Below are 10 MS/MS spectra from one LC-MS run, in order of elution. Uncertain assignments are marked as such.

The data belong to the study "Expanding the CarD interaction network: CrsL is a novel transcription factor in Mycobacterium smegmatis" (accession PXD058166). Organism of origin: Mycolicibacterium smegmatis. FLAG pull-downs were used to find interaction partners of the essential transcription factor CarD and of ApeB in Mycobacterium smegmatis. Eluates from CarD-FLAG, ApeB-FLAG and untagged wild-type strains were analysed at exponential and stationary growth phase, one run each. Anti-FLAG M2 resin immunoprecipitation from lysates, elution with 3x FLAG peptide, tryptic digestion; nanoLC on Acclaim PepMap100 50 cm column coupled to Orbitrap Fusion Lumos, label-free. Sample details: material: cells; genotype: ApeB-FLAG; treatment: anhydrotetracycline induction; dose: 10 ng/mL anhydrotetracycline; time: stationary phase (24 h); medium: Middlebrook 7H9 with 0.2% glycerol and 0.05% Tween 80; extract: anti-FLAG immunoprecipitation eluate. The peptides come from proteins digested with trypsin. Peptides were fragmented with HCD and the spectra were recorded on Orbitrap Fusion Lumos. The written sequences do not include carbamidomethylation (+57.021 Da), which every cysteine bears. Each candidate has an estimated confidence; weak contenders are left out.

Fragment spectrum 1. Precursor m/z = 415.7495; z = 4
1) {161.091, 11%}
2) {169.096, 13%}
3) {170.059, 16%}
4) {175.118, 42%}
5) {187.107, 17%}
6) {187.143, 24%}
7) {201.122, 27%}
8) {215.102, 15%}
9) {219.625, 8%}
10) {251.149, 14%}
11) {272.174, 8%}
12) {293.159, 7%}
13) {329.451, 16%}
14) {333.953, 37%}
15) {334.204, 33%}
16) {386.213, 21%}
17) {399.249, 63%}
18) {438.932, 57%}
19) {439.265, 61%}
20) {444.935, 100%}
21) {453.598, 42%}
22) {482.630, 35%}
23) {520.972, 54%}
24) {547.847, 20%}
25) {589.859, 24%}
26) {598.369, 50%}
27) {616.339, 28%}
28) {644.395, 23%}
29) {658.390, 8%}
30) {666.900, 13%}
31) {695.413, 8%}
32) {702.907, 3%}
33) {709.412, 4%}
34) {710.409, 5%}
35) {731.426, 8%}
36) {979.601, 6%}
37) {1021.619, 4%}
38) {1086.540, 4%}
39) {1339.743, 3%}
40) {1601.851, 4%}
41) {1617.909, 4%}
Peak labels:
- y1, 175.118
- a2, 187.107
- b2, 215.102
- internal IH, 251.149
- y12++++, 333.953
- y12++++ isotope, 334.204
- y11+++, 399.249
- y12+++, 444.935
- y13+++, 482.630
- y14+++, 520.972
- y10++, 547.847
- y11-NH3++, 589.859
- y11++, 598.369
- y12-NH3++, 658.390
- y12++, 666.900
Sequences that fit:
1. VDIHTARPGIVIGRR [very likely, 90%]
Backbone bonds with an ion: 6 of 14

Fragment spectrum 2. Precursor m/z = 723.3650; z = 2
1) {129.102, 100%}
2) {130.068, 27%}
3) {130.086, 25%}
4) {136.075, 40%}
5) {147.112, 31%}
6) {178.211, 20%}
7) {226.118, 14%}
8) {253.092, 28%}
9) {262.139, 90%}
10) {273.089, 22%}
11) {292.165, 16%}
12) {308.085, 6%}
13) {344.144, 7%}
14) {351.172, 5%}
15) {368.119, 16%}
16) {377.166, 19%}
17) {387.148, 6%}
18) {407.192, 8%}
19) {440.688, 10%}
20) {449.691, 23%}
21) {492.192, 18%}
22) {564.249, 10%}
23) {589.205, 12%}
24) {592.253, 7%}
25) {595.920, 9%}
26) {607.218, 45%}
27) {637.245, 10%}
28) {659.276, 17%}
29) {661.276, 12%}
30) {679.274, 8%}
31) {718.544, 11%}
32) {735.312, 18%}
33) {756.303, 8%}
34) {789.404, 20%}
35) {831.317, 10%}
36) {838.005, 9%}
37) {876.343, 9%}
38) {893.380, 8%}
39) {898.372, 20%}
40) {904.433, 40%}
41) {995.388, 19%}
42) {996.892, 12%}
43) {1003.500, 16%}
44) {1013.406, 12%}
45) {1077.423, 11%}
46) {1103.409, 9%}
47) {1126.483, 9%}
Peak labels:
- y1-H2O, 129.102
- y1-NH3, 130.086
- y1, 147.112
- y8, 789.404
- y9, 904.433
- y10, 1003.500
Sequences that fit:
1. AGLNSVDSGQVEAAK [very likely, 90%]
Backbone bonds with an ion: 4 of 14

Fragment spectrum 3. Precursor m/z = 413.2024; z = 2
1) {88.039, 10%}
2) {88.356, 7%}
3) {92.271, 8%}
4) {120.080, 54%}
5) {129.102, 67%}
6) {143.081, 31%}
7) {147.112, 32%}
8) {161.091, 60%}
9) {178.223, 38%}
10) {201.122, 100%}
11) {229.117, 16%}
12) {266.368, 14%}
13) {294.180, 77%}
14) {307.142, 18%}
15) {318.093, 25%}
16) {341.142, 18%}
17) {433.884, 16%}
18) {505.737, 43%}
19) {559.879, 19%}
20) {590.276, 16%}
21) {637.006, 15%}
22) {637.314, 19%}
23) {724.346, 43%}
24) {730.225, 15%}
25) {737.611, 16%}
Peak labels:
- Imm-D, 88.039
- Imm-F, 120.080
- y1-H2O, 129.102
- y1, 147.112
- a2, 161.091
- y2, 294.180
- internal SDD, 318.093
- y5, 637.314
- y6, 724.346
Sequences that fit:
1. TSDDIFK [very likely, 85%]
Backbone bonds with an ion: 4 of 6

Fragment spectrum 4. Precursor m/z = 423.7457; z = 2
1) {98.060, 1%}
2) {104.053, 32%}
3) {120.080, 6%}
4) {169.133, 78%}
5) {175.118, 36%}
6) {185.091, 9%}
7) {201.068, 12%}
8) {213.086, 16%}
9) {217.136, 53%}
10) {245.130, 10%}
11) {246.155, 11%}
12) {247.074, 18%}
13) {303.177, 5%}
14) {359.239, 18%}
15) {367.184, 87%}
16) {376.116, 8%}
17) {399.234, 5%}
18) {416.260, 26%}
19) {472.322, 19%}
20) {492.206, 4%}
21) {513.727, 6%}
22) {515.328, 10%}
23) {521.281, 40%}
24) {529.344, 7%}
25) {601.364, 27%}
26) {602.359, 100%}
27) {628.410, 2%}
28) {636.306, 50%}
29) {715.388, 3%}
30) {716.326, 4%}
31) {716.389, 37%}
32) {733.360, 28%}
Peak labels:
- Imm-M, 104.053
- y1, 175.118
- a2, 217.136
- b2, 245.130
- y2, 303.177
- y3-NH3, 399.234
- y3, 416.260
- y4, 515.328
- y5, 602.359
- y6-H2O, 715.388
Sequences that fit:
1. LMSVIQR [very likely, 95%]
Backbone bonds with an ion: 5 of 6

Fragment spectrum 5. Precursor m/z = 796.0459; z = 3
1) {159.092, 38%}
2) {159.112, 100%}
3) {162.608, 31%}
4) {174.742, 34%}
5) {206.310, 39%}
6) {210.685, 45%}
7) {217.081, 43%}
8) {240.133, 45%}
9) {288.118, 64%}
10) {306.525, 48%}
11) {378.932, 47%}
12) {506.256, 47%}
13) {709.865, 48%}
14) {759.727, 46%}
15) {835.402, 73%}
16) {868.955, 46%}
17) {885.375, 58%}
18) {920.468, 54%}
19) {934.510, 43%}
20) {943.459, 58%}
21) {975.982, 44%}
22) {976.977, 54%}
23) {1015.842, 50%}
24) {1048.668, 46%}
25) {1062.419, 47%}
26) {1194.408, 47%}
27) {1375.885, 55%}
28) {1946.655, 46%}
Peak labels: none made
Sequences that fit: unassigned

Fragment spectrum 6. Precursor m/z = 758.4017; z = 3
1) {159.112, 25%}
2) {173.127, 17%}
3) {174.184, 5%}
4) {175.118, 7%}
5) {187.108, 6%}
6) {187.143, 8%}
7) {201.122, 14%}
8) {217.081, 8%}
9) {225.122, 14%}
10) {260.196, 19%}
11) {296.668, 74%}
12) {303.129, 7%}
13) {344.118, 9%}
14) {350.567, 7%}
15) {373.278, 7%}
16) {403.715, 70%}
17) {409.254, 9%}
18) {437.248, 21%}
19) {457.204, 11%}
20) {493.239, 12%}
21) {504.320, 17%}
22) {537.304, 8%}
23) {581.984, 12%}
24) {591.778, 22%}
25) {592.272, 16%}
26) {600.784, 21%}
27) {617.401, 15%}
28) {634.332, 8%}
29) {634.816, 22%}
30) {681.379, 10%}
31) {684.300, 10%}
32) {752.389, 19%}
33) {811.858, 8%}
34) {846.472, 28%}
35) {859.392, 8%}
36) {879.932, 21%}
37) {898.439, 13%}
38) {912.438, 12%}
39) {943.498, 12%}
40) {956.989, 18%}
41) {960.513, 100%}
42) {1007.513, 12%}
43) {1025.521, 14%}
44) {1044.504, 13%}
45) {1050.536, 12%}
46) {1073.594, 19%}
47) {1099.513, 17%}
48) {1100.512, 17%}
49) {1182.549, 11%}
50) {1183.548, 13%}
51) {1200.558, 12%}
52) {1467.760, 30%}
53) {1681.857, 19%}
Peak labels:
- y1, 175.118
- b2-H2O, 225.122
- y4++, 296.668
- y6++, 403.715
- y11++, 681.379
- prec-H2O+++, 752.389
- b8, 912.438
- y16-NH3++, 956.989
- b9-H2O, 1007.513
- b9, 1025.521
- b13, 1467.760
- b15, 1681.857
Sequences that fit:
1. [+42.0106]-TVTGERPEIILTDVDFNRR [very likely, 90%]
Backbone bonds with an ion: 5 of 18

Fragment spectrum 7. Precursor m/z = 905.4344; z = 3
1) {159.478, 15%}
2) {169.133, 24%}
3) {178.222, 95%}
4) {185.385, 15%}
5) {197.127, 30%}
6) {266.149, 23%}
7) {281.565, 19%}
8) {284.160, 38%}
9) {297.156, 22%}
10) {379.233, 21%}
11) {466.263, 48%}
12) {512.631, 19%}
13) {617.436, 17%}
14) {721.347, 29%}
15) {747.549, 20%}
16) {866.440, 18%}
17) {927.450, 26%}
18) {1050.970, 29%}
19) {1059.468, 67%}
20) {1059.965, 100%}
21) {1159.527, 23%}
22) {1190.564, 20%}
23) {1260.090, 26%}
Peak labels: none made
Sequences that fit: none found

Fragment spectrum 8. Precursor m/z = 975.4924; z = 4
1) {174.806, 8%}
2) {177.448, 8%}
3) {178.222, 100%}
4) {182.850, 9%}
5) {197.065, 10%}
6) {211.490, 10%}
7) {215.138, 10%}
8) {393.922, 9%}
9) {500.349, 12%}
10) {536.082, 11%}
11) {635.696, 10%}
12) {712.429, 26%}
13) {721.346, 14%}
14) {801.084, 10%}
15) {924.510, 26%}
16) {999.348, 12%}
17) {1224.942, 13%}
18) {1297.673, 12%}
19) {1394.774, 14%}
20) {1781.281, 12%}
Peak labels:
- a2, 215.138
- y4, 500.349
- y6, 712.429
- y8, 924.510
- y12, 1297.673
Sequences that fit:
1. ELANGATAEQLIEAVTVDGISENLYTSGQPDPDLVIR [toss-up, 60%]

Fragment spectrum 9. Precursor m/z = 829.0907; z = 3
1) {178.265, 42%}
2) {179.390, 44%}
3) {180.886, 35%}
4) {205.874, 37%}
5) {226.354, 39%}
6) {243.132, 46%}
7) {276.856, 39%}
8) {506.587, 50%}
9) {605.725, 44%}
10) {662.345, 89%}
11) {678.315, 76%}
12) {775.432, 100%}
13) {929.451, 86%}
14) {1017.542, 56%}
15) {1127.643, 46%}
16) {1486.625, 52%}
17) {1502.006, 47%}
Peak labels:
- internal LE, 243.132
- y6, 662.345
- b12++, 678.315
- y7, 775.432
- b8, 929.451
- y9, 1017.542
Sequences that fit:
1. AQMDRLDVPDDVLELIASSIER [toss-up, 60%]

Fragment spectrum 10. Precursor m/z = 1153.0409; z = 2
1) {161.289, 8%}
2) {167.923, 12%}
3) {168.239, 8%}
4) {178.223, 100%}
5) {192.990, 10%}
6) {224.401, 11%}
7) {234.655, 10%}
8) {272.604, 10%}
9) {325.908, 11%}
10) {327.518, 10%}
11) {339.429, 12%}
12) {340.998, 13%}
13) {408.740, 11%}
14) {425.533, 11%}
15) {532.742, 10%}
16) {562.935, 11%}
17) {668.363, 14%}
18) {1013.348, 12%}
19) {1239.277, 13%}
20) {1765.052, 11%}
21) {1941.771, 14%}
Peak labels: none made
Sequences that fit: no reliable match